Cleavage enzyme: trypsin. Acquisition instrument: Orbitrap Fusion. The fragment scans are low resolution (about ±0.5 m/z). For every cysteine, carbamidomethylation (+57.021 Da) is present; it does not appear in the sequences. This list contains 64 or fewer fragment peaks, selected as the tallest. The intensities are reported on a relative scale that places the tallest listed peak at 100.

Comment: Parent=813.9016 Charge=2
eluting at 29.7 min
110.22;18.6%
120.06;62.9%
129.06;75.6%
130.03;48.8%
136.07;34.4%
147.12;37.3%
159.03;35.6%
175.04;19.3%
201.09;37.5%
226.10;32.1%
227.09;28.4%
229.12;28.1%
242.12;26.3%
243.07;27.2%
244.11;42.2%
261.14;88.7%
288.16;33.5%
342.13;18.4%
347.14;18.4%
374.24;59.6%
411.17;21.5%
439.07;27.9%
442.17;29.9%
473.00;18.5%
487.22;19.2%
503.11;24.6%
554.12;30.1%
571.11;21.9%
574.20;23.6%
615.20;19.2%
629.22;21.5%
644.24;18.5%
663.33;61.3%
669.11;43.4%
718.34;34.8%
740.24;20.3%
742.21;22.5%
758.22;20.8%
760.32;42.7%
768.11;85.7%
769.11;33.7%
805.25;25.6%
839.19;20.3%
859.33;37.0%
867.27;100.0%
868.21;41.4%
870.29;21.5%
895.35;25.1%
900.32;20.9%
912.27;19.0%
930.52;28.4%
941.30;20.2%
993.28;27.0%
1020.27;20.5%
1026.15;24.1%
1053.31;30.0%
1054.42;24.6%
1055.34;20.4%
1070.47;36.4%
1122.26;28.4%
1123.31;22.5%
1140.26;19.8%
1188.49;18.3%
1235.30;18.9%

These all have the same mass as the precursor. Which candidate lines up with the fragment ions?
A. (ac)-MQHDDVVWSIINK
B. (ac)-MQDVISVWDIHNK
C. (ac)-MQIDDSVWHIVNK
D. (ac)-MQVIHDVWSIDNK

A, (ac)-MQHDDVVWSIINK.

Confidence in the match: high
Fragment assignments: 110.22 [H immonium], 129.06 [y1-H2O], 147.12 [y1], 159.03 [W immonium], 243.07 [y2-H2O], 261.14 [y2], 374.24 [y3], 411.17 [a3], 439.07 [b3], 487.22 [y4], 554.12 [b4], 574.20 [y5], 663.33 [y11++], 669.11 [b5], 760.32 [y6], 768.11 [b6], 769.11 [b6 13C], 859.33 [y7], 867.27 [b7], 868.21 [b7 13C], 1053.31 [b8], 1054.42 [b8 13C], 1122.26 [b9-H2O], 1140.26 [b9], 1188.49 [y10]